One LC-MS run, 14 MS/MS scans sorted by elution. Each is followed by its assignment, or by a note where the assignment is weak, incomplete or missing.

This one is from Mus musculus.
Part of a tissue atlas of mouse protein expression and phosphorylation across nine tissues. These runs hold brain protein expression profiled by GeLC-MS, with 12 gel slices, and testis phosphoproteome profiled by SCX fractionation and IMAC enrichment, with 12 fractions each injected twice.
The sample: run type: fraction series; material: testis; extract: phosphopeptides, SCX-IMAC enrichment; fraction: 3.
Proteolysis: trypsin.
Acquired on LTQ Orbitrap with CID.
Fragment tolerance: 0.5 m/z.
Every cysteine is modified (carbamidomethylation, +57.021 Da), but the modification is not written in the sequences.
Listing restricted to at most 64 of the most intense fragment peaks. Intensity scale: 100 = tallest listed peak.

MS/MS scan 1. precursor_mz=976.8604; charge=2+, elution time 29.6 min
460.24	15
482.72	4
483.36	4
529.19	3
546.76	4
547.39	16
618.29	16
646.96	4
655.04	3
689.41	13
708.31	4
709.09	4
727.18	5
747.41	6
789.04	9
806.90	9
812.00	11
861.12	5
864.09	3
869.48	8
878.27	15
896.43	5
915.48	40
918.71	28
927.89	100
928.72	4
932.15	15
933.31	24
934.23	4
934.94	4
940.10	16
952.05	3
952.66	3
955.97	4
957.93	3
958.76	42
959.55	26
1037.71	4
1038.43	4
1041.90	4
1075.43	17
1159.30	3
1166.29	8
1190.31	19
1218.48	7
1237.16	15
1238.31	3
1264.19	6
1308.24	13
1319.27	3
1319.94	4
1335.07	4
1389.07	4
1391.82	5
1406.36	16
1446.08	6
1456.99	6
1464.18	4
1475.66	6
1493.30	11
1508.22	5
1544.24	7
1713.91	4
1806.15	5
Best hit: SYESS(ph)EDCPEAASSPTR
ID confidence: weak, 45%
Not ruled out: S(ph)YESSEDCPEAASSPTR [very weak, 30%]; SYES(ph)SEDCPEAASSPTR [very weak, 20%]
Protein: RNA demethylase ALKBH5 (Alkbh5, Q3TSG4)
Marked peaks, assuming the first: 460.24 [y(4)], 547.39 [y(5)], 618.29 [y(6)], 689.41 [y(7)], 878.27 [b(7)], 915.48 [y(9)], 927.89 [prec-H3PO4 2+], 933.31 [y(16) 2+], 940.10 [b(8)-H3PO4], 1038.43 [b(8)], 1075.43 [y(10)], 1166.29 [b(10)-H3PO4], 1190.31 [y(11)], 1237.16 [b(11)-H3PO4], 1238.31 [b(11)-H3PO4 isotope], 1264.19 [b(10)], 1308.24 [b(12)-H3PO4], 1406.36 [b(12)], 1475.66 [y(14)-H3PO4], 1493.30 [b(13)]

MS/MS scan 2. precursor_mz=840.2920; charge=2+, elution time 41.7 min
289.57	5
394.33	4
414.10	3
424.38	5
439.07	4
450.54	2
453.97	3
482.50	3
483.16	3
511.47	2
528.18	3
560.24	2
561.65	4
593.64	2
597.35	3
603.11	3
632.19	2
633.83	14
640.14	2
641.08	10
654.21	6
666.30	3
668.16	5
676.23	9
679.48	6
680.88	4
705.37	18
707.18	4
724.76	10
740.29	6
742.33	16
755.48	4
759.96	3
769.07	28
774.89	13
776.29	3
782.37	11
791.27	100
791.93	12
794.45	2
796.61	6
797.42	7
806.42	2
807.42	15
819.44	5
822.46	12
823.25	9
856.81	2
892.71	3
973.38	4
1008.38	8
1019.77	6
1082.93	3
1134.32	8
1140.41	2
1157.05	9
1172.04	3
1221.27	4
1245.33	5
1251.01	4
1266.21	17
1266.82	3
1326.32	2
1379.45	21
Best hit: KSAYFS(ph)DEEELS(ph)D
ID confidence: strong, 95%
Molecular formula: C65H96N14O34P2 | Protein: Zinc finger CCHC-type and RNA-binding motif-containing protein 1 (Zcrb1, Q9CZ96)
Marked peaks: 414.10 [y(3)], 597.35 [b(5)], 633.83 [b(10) 2+], 641.08 [b(11)-H3PO4 2+], 654.21 [y(5)-H2O], 666.30 [b(6)-H3PO4], 724.76 [b(12)-H3PO4 2+], 791.27 [prec-H3PO4 2+], 1008.38 [b(8)], 1266.21 [b(10)], 1379.45 [b(11)]

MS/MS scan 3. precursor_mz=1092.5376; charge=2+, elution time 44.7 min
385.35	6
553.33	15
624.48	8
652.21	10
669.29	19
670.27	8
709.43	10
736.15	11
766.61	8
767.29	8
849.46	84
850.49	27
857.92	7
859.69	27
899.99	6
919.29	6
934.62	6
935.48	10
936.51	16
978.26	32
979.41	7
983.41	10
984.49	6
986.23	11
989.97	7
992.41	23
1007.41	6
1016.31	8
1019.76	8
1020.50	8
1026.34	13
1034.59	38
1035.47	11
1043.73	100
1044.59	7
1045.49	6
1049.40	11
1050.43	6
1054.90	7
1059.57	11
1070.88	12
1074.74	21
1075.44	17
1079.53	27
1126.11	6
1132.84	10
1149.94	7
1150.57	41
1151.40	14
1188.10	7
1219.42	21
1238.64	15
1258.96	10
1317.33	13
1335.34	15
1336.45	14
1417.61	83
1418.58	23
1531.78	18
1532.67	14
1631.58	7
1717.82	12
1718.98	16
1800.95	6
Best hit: SIS(ph)VGENPGLATEPQAPAPIR
ID confidence: moderate, 70%
Not ruled out: S(ph)ISVGENPGLATEPQAPAPIR [very weak, 25%]
Protein: Mapkbp1 protein (Mapkbp1, Q921Q9)
Marked peaks, assuming the first: 385.35 [y(3)], 553.33 [y(5)], 624.48 [y(6)], 669.29 [b(7)-H3PO4], 670.27 [b(7)-H3PO4 isotope], 709.43 [y(14) 2+], 766.61 [y(15) 2+], 767.29 [b(7)], 849.46 [y(8)], 850.49 [y(8) isotope], 859.69 [y(17) 2+], 936.51 [b(10)-H3PO4], 983.41 [y(19)-H2O 2+], 992.41 [y(19) 2+], 1007.41 [b(11)-H3PO4], 1016.31 [b(10)-H2O], 1034.59 [b(10)], 1035.47 [b(10) isotope], 1043.73 [prec-H3PO4 2+], 1079.53 [y(10)], 1150.57 [y(11)], 1151.40 [y(11) isotope], 1417.61 [y(14)], 1418.58 [y(14) isotope], 1531.78 [y(15)], 1532.67 [y(15) isotope], 1631.58 [b(16)], 1717.82 [y(17)], 1718.98 [y(17) isotope]

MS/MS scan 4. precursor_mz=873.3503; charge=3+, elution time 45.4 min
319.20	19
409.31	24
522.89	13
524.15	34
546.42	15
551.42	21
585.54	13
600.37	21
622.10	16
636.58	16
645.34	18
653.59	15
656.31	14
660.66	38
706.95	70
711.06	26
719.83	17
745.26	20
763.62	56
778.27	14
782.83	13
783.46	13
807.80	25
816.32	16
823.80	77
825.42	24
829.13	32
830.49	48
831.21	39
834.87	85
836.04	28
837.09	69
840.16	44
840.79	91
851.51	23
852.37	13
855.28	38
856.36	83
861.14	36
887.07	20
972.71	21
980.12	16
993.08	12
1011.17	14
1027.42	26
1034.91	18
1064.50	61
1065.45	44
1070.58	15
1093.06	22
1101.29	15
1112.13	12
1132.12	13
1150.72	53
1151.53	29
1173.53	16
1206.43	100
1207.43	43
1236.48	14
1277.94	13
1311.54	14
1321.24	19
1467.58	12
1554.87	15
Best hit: SLS(ph)KSDS(ph)DLLTCSPTEDATMGSR
ID confidence: very weak, 25%
Not ruled out: SLSKS(ph)DS(ph)DLLTCSPTEDATMGSR [very weak, 25%]; SLS(ph)KS(ph)DSDLLTCSPTEDATMGSR [very weak, 15%]; S(ph)LSKSDS(ph)DLLTCSPTEDATMGSR [very weak, 15%]
Marked peaks, assuming the first: 319.20 [y(3)], 551.42 [y(5)], 600.37 [b(6)-H3PO4], 622.10 [y(6)], 645.34 [b(11)-H2O 2+], 656.31 [y(12) 2+], 706.95 [y(13) 2+], 763.62 [y(14) 2+], 778.27 [b(13) 2+], 840.79 [prec-H3PO4 3+], 1064.50 [y(10)], 1065.45 [y(10) isotope], 1150.72 [b(20) 2+], 1173.53 [b(22)-H3PO4 2+], 1206.43 [b(10)], 1207.43 [b(10) isotope], 1311.54 [y(12)], 1467.58 [b(12)]

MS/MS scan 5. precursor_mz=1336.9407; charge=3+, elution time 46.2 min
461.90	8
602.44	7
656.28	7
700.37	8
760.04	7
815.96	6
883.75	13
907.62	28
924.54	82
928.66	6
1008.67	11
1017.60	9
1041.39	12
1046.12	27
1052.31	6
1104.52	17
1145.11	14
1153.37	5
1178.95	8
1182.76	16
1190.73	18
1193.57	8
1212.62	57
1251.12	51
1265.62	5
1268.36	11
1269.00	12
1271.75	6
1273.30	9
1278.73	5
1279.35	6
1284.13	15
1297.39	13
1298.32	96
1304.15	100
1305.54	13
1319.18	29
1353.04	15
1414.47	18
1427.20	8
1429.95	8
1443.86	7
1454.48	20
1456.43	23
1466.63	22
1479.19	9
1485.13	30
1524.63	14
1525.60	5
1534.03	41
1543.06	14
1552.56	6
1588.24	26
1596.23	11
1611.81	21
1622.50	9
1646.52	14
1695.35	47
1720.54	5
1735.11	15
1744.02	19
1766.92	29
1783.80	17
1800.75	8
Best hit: GAEPS(ph)PGGTPQPSRPGS(ph)PTGPPEVITEDTQPPQLGQER
ID confidence: moderate, 70%
Not ruled out: GAEPS(ph)PGGTPQPS(ph)RPGSPTGPPEVITEDTQPPQLGQER [very weak, 10%]
Marked peaks, assuming the first: 602.44 [y(5)], 924.54 [y(8)], 1017.60 [y(18) 2+], 1041.39 [b(11)-H2O], 1046.12 [y(19) 2+], 1052.31 [y(9)], 1145.11 [y(21) 2+], 1153.37 [y(10)], 1190.73 [b(24)-H2O 2+], 1251.12 [y(35) 3+], 1304.15 [prec-H3PO4 3+], 1305.54 [y(24) 2+], 1429.95 [b(29)-H3PO4 2+], 1479.19 [b(29) 2+], 1534.03 [b(30)-H2O 2+], 1543.06 [b(30) 2+ or b(31)-H3PO4 2+], 1588.24 [y(29) 2+], 1611.81 [y(14)], 1695.35 [y(33)-H3PO4 2+ or b(33)-H2O 2+], 1720.54 [b(17)], 1800.75 [b(18)-NH3]

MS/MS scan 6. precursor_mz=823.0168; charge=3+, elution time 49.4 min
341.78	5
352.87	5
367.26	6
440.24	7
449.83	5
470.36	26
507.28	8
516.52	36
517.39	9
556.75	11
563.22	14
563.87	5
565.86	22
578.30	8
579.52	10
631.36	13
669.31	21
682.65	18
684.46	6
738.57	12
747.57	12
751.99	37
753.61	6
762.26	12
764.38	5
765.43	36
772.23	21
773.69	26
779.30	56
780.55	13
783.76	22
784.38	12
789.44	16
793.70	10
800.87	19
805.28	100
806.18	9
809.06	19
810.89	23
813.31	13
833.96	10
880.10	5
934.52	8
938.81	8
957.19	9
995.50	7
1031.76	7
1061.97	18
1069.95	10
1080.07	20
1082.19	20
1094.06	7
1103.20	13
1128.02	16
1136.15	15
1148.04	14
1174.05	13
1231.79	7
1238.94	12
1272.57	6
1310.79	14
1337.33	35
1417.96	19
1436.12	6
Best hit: DFS(ph)DEDQSVAYVPGISTEGNTR
ID confidence: moderate, 65%
Not ruled out: DFSDEDQS(ph)VAYVPGISTEGNTR [very weak, 15%]; DFSDEDQSVAY(ph)VPGISTEGNTR [very weak, 10%]
Marked peaks, assuming the first: 516.52 [y(10) 2+], 565.86 [y(11) 2+], 669.31 [b(11) 2+], 682.65 [y(13) 2+], 764.38 [y(7)], 934.52 [y(9)], 1031.76 [y(10)], 1094.06 [y(20)-H2O 2+], 1103.20 [y(20) 2+ or b(9)], 1337.33 [b(11)]

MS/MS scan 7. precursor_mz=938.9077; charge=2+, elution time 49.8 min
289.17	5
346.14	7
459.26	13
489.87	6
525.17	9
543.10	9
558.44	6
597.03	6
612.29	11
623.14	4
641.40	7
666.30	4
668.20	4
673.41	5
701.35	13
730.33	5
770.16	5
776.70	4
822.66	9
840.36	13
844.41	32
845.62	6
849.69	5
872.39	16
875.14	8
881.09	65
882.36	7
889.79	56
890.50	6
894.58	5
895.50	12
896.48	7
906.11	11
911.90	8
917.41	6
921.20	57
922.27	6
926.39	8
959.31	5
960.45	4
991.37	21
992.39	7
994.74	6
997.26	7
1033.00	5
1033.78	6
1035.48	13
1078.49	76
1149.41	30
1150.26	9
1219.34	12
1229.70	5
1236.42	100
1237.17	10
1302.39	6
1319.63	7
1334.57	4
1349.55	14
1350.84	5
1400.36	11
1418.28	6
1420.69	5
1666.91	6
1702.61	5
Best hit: SS(ph)SDALSASFNGDVLGNR
ID confidence: weak, 45%
Not ruled out: SSS(ph)DALSASFNGDVLGNR [very weak, 35%]; S(ph)SSDALSASFNGDVLGNR [very weak, 20%]
Protein: Rho GTPase-activating protein 32 (Arhgap32, Q811P8)
Marked peaks, assuming the first: 289.17 [y(2)], 346.14 [y(3)], 459.26 [y(4)], 543.10 [b(6)-H3PO4], 558.44 [y(5)], 623.14 [b(6)-H2O], 673.41 [y(6)], 701.35 [b(8)-H3PO4], 730.33 [y(7)], 844.41 [y(8)], 889.79 [prec-H3PO4 2+], 895.50 [y(17) 2+], 991.37 [y(9)], 992.39 [y(9) isotope], 1078.49 [y(10)], 1149.41 [y(11)], 1150.26 [y(11) isotope], 1219.34 [y(12)-NH3], 1236.42 [y(12)], 1302.39 [b(13)-NH3], 1349.55 [y(13)], 1400.36 [b(14)-H2O], 1418.28 [b(14)], 1420.69 [y(14)], 1702.61 [b(17)]

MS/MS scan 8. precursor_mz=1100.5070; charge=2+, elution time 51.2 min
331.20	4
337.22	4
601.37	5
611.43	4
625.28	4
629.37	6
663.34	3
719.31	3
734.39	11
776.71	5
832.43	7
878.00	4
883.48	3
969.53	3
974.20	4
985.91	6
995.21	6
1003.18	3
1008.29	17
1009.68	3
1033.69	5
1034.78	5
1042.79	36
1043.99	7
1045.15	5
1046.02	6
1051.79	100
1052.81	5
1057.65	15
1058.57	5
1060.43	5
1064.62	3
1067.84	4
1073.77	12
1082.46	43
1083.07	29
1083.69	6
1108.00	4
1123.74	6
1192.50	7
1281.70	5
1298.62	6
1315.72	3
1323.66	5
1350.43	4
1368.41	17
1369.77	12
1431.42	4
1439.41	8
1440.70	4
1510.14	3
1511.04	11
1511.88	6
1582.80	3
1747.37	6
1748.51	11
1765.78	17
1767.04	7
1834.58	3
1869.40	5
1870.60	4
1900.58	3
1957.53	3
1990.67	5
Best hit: IPGS(ph)PSAAASSADMTFGGLASPK
ID confidence: very strong, 98%
Molecular formula: C91H147N24O35PS | Protein: E3 ubiquitin-protein ligase MYCBP2 (Mycbp2, Q7TPH6)
Marked peaks: 331.20 [y(3)], 337.22 [b(4)-H3PO4], 601.37 [b(6)-H2O], 611.43 [y(7)-H2O], 629.37 [y(7)], 663.34 [b(8)-H3PO4], 734.39 [b(9)-H3PO4], 832.43 [b(9)], 883.48 [y(19) 2+], 1008.29 [y(10)], 1051.79 [prec-H3PO4 2+], 1123.74 [y(11)], 1192.50 [b(13)], 1281.70 [y(13)], 1323.66 [b(14)], 1368.41 [y(14)], 1439.41 [y(15)], 1511.04 [y(16)], 1511.88 [y(16) isotope], 1765.78 [y(19)]

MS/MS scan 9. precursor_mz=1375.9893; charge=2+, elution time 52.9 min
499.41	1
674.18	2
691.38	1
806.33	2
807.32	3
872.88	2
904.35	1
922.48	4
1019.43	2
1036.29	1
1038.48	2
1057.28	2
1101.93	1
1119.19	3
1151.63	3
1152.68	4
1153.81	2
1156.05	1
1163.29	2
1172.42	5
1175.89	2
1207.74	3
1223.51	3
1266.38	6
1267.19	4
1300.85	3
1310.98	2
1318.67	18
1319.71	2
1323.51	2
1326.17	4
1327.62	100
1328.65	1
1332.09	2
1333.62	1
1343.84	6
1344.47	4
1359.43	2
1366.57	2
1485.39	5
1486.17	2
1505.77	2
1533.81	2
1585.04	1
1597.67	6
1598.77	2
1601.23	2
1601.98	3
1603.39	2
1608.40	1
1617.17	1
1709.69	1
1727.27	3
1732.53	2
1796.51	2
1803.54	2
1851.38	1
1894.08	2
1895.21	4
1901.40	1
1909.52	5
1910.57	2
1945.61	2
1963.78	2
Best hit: YFGFDDLS(ph)ESEDDDDDDCQVER
ID confidence: moderate, 70%
Not ruled out: YFGFDDLSES(ph)EDDDDDDCQVER [very weak, 20%]
Protein: Wings apart-like protein homolog (Wapl, Q65Z40)
Marked peaks, assuming the first: 1119.19 [y(18) 2+], 1151.63 [y(9)], 1223.51 [b(10)-H2O], 1266.38 [y(10)], 1267.19 [y(10) isotope], 1485.39 [b(12)], 1597.67 [y(13)], 1598.77 [y(13) isotope], 1732.53 [b(15)-H3PO4], 1945.61 [b(16)]

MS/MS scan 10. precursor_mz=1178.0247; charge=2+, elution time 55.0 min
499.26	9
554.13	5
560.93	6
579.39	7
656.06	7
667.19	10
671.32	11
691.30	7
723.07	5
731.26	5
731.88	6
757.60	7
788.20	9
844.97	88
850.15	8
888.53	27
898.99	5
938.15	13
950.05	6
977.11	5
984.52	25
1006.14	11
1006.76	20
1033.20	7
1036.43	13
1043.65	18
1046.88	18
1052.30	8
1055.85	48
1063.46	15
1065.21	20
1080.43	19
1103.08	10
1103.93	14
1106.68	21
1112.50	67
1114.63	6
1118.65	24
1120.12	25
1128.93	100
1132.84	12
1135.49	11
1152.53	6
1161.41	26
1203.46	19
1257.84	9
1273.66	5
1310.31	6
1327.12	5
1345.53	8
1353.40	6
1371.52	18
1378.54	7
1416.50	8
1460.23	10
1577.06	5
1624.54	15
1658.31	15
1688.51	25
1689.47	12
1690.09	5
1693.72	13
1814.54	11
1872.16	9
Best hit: (pyro)-QGS(ph)EDSPRGPEPAPVGEEEVLL
ID confidence: weak, 55%
Not ruled out: (pyro)-QGSEDS(ph)PRGPEPAPVGEEEVLL [weak, 45%]
Protein: Isoform 2 of Calcium/calmodulin-dependent protein kinase kinase 2 (Camkk2, Q8C078-2)
Marked peaks, assuming the first: 667.19 [b(6)], 731.26 [y(6)], 788.20 [y(7)], 844.97 [y(16) 2+], 888.53 [y(17) 2+], 977.11 [b(9)], 984.52 [y(9)], 1055.85 [y(10) or b(20) 2+], 1063.46 [b(21)-H3PO4 2+], 1112.50 [b(21) 2+], 1128.93 [prec-H3PO4 2+], 1152.53 [y(11)], 1203.46 [b(11)], 1273.66 [b(13)-H3PO4], 1353.40 [b(13)-H2O], 1371.52 [b(13)], 1378.54 [y(13)], 1624.54 [b(16)]

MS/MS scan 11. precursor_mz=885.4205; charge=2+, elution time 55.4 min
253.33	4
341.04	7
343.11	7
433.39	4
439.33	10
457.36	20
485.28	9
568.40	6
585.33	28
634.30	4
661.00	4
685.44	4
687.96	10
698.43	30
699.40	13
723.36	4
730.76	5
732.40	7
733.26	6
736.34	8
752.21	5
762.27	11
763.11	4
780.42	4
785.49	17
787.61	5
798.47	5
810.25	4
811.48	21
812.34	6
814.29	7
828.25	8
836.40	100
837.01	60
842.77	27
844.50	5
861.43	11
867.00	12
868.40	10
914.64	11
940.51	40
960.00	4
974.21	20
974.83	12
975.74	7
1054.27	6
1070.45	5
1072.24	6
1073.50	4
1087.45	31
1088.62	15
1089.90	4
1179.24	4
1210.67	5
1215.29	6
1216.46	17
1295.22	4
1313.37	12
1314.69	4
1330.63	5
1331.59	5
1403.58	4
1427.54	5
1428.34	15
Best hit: SLS(ph)ADEFEILQNPVK
ID confidence: strong, 90%
Not ruled out: S(ph)LSADEFEILQNPVK [very weak, 5%]
Molecular formula: C75H121N18O29P | Protein: Retroelement silencing factor 1 (Resf1, Q5DTW7)
Marked peaks, assuming the first: 341.04 [b(4)-H3PO4], 343.11 [y(3)], 439.33 [b(4) or y(4)-H2O], 457.36 [y(4)], 568.40 [y(5)-NH3], 585.33 [y(5) or b(6)-H3PO4], 698.43 [y(6)], 699.40 [y(6) isotope], 732.40 [b(7)-H3PO4], 736.34 [y(13)-H3PO4 2+], 785.49 [y(13) 2+], 811.48 [y(7)], 836.40 [prec-H3PO4 2+], 861.43 [b(8)-H3PO4], 940.51 [y(8)], 974.21 [b(9)-H3PO4], 1054.27 [b(9)-H2O], 1072.24 [b(9)], 1087.45 [y(9)], 1088.62 [y(9) isotope], 1216.46 [y(10)], 1313.37 [b(11)], 1314.69 [y(11)-NH3], 1331.59 [y(11)], 1427.54 [b(12)]

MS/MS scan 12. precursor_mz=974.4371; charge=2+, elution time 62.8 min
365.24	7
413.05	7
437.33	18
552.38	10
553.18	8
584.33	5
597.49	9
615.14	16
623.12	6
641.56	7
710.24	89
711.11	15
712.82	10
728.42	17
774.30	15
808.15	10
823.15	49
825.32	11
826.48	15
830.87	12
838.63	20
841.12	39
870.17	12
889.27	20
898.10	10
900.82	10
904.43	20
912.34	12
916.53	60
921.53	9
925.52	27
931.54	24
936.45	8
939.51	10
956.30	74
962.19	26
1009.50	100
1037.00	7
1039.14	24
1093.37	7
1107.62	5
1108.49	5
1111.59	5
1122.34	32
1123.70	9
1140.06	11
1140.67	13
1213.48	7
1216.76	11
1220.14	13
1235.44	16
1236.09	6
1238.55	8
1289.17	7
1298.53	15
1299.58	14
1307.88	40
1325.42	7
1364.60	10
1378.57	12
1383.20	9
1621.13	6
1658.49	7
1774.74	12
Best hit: SLS(ph)ESELIGELSADFDR
ID confidence: weak, 45%
Not ruled out: SLSES(ph)ELIGELSADFDR [weak, 45%]; S(ph)LSESELIGELSADFDR [very weak, 5%]
Protein: Calpastatin (Cast, P51125)
Marked peaks, assuming the first: 437.33 [y(3)], 552.38 [y(4)], 584.33 [b(5)], 615.14 [b(6)-H3PO4], 623.12 [y(5)], 710.24 [y(6)], 711.11 [y(6) isotope], 728.42 [b(7)-H3PO4], 808.15 [b(7)-H2O], 823.15 [y(7)], 825.32 [y(15)-H3PO4 2+], 826.48 [b(7)], 925.52 [prec-H3PO4 2+], 939.51 [b(8)], 1009.50 [y(9)], 1107.62 [b(10)-H2O], 1122.34 [y(10)], 1140.67 [b(11)-H3PO4], 1235.44 [y(11)], 1238.55 [b(11)], 1298.53 [b(13)-H3PO4], 1299.58 [b(13)-H3PO4 isotope], 1325.42 [b(12)], 1364.60 [y(12)], 1378.57 [b(13)-H2O], 1658.49 [b(15)]

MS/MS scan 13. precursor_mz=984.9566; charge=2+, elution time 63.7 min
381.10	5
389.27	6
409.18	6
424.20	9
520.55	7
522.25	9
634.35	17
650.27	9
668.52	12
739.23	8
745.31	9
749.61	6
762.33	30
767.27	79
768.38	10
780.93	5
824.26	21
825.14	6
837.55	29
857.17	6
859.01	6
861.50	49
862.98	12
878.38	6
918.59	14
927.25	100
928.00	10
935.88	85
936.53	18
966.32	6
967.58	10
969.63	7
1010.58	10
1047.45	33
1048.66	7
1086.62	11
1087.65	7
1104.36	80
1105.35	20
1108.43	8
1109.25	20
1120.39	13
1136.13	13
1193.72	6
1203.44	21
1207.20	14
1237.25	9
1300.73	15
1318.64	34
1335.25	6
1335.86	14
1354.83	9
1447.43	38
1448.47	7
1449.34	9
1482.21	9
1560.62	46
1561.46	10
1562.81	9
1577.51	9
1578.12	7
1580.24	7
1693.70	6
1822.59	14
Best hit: S(ph)AGIIEDVGGEVQNMLEK
ID confidence: very strong, 99%
Molecular formula: C79H134N21O33PS | Protein: Synaptonemal complex protein 3 (Sycp3, P70281)
Marked peaks: 381.10 [a(4)], 389.27 [y(3)], 409.18 [b(4)], 424.20 [b(5)-H3PO4], 522.25 [b(5)], 634.35 [y(5)], 745.31 [y(6)-NH3], 762.33 [y(6)], 767.27 [b(8)-H3PO4], 768.38 [b(8)-H3PO4 isotope], 780.93 [y(14) 2+], 824.26 [b(9)-H3PO4], 825.14 [b(9)-H3PO4 isotope], 837.55 [y(15) 2+], 861.50 [y(7)], 935.88 [prec-H3PO4 2+], 1010.58 [b(11)-H3PO4], 1047.45 [y(9)], 1104.36 [y(10)], 1105.35 [y(10) isotope], 1108.43 [b(11)], 1203.44 [y(11)], 1207.20 [b(12)], 1318.64 [y(12)], 1335.25 [b(13)], 1447.43 [y(13)], 1448.47 [y(13) isotope], 1449.34 [b(14)], 1560.62 [y(14)], 1561.46 [y(14) isotope], 1693.70 [b(16)], 1822.59 [b(17)]

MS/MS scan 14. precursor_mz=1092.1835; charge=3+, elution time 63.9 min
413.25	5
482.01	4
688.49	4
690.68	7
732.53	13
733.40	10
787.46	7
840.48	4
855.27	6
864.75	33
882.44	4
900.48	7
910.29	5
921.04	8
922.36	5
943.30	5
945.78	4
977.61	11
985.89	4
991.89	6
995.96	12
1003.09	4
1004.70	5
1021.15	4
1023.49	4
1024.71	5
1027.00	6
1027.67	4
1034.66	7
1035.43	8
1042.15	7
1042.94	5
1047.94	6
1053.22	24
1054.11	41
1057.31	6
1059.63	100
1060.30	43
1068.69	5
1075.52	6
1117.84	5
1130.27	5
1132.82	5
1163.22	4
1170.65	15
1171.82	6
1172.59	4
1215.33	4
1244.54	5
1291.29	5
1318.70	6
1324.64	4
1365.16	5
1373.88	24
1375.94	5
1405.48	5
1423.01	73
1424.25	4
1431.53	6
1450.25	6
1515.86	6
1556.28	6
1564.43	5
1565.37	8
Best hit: ATEEPS(ph)GTGS(ph)DELIKSDQVNGVLVLSLLDK
ID confidence: very weak, 30%
Not ruled out: ATEEPS(ph)GT(ph)GSDELIKSDQVNGVLVLSLLDK [very weak, 25%]; ATEEPSGT(ph)GS(ph)DELIKSDQVNGVLVLSLLDK [very weak, 20%]; AT(ph)EEPS(ph)GTGSDELIKSDQVNGVLVLSLLDK [very weak, 5%]
Marked peaks, assuming the first: 688.49 [y(6)], 787.46 [y(7)], 864.75 [y(16) 2+], 900.48 [y(8)], 910.29 [b(9)], 921.04 [y(17) 2+], 977.61 [y(18) 2+], 1042.15 [y(19) 2+], 1053.22 [b(19) 2+], 1059.63 [prec-H3PO4 3+], 1170.65 [y(11)], 1171.82 [y(11) isotope], 1244.54 [b(23) 2+], 1373.88 [y(26)-H3PO4 2+ or y(25) 2+], 1423.01 [y(26) 2+], 1515.86 [b(29)-H3PO4 2+]